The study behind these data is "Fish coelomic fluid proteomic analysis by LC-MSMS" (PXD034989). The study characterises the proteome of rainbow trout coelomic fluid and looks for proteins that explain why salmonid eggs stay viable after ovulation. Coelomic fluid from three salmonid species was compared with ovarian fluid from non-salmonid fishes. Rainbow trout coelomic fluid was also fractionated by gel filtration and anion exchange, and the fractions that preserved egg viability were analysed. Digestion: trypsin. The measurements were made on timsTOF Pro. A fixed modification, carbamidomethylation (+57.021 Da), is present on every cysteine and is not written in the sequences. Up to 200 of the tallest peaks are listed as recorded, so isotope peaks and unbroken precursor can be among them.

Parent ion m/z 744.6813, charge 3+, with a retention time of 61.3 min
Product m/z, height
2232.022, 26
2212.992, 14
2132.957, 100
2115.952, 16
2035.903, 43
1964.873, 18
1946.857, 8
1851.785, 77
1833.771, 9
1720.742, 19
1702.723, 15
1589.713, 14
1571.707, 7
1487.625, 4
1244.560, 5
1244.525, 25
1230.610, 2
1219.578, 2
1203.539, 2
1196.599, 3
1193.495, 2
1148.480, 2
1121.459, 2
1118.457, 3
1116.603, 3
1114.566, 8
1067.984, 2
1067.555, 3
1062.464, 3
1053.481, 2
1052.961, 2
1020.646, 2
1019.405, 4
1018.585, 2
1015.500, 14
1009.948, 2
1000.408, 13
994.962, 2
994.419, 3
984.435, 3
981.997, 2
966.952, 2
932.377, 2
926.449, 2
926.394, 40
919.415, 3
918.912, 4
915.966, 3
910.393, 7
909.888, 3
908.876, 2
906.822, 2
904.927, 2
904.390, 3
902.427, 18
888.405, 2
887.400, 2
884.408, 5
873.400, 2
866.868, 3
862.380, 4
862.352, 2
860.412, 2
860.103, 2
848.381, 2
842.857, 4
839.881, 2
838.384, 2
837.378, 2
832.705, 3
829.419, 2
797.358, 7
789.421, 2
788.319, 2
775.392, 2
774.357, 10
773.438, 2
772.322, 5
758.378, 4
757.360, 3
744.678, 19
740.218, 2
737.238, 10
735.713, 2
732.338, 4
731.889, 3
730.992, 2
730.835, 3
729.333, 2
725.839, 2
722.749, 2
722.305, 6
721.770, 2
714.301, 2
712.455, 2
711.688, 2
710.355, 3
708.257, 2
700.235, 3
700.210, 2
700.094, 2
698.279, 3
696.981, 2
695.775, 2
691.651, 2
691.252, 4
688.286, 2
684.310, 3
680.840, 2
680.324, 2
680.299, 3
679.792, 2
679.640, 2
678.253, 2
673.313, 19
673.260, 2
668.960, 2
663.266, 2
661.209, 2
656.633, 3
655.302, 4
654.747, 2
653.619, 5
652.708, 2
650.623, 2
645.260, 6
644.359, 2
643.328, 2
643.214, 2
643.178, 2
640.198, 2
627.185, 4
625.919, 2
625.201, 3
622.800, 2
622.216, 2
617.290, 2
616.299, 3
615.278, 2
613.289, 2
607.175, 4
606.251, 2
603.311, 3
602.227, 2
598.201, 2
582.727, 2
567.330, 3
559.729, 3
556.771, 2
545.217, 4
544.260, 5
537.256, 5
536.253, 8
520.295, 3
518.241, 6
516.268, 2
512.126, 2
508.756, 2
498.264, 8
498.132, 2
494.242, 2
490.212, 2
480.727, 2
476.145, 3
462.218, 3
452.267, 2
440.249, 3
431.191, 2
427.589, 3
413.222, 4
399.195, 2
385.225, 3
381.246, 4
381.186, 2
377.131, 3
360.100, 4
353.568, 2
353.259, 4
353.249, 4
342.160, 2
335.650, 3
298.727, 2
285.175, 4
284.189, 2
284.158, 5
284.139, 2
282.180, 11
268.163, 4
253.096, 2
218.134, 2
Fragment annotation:
y18	2132.957
y15	1851.785
y17	2035.903
y15++	926.394
precursor	2232.022
y14	1720.742
y5	673.313
precursor+++	744.678
y16	1964.873
y7	902.427
y18-NH3	2115.952
y14-H2O	1702.723
y13	1589.713
y8	1015.500
internal PAI	282.180
y6	774.357
y15-H2O	1833.771
y9	1114.566
y4	536.253
y16-H2O	1946.857
y13-H2O	1571.707
y4-H2O	518.241
y7-H2O	884.408
internal PAIMM	544.260
y4 iso1	537.256
y5-H2O	655.302
internal PAIM	413.222
b3	268.163
b4	381.246
b7	757.360
internal MMN	377.131
b10	1118.457
b8	888.405
b15-H2O++	839.881
y12-H2O++	729.333
y3-H2O	381.186
y17-NH3++	1009.948
a8	860.412
y3	399.195
b6	643.328
internal IMMN	490.212
Candidate peptides:
#1 VPAIMMNMDDVLQTHHDHK [very strong]
Calculated mass: 2231.0286 Da; Precursor mass error: -2.9 ppm; Bond coverage: 15 of 18; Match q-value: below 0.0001; From protein: Thyroxine-binding globulin (LOC116062600, A0A8D0AEU3); Protein positions: 253-271; Observed mass: 2231.022 Da; Order not fixed by the main ion series: D17-K19